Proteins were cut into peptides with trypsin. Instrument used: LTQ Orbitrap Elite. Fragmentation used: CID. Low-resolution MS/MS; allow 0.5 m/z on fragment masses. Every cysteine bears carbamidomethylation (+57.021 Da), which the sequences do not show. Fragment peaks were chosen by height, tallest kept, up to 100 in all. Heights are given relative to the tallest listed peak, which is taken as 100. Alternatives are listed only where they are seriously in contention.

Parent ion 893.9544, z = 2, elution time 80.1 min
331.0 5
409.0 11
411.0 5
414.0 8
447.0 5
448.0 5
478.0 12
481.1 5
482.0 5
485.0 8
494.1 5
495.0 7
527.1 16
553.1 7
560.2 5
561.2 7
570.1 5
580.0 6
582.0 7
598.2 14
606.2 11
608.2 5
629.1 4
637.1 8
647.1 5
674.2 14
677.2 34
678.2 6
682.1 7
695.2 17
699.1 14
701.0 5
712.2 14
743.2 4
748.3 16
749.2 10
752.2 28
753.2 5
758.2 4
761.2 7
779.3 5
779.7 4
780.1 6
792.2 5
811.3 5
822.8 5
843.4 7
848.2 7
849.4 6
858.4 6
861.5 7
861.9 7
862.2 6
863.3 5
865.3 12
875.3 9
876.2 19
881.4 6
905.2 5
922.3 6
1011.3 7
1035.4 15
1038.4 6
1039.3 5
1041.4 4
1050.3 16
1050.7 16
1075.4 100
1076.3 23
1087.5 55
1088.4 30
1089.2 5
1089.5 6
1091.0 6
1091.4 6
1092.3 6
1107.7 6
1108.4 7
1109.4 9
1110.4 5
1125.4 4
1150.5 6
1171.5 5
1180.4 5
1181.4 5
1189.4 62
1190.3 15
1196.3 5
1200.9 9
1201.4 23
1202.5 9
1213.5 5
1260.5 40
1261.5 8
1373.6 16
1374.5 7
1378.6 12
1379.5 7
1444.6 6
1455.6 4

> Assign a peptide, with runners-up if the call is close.
AAEAAIANPLLDDISM(+15.99)R
Probability correct: 0.99
Other contenders: none close

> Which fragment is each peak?
1075.4 = y9; 1189.4 = y10; 1260.5 = y11; 752.2 = y6; 1076.3 = y9 13C; 695.2 = b8-17; 527.1 = b6; 1373.6 = y12; 1190.3 = y10 13C; 1035.4 = b11; 598.2 = b7; 712.2 = b8; 1378.6 = b14; 865.3 = y7; 409.0 = y3; 1261.5 = y11 13C; 414.0 = b5; 637.1 = y5; 1374.5 = y12 13C; 1379.5 = b14 13C; 848.2 = y7-17; 1150.5 = b12; 1444.6 = y13; 922.3 = b10; 905.2 = b10-17; 570.1 = a7; 792.2 = b9-17; 822.8 = y15(2+); 753.2 = y6 13C

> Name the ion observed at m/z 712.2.
Identity of m/z 712.2: b8 - the first 8 residues (AAEAAIAN), charge 1+.

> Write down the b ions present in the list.
b5, b6, b7, b8, b10, b11, b12 and b14.

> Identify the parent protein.
Cell division protein FtsZ (ftsZ, A0AAE2SWG7, Rhizobium leguminosarum), residues 241 to 257 (shared; other genes: 1).

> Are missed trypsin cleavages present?
None.